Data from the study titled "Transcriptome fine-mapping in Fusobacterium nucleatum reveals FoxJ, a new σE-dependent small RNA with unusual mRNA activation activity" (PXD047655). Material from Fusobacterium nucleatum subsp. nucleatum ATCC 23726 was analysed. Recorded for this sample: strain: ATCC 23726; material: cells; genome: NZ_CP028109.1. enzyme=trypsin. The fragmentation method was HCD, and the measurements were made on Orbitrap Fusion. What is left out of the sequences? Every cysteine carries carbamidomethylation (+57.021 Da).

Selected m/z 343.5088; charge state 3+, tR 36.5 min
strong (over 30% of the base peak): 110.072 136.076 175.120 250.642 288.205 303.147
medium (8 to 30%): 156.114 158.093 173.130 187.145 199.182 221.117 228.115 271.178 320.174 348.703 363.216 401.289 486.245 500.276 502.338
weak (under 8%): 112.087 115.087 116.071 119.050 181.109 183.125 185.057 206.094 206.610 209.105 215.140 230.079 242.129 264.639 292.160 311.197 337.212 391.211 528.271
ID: SLDNISSHR - fairly confident, 85%; else something unlisted - doubtful, 15%
Mods: none
Formula: C41H69N15O16
Precursor mass error: -0.1 ppm
Share of listed intensity explained: 27%
Bonds covered: 2 of 8
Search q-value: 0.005
Protein's organism: Fusobacterium nucleatum
Neutral mass: 1027.505 Da
Peak labels: 110.072 imm. H | 112.087 imm. R-NH3 | 158.093 y1-NH3 | 173.130 a2 | 175.120 y1 | 486.245 y4
Further peaks fit a co-eluting peptide: YRAHTLLR (3+), giving 288.205 y2 | 320.174 b2 | 391.211 b3 | 401.289 y3 | 502.338 y4 | 528.271 b4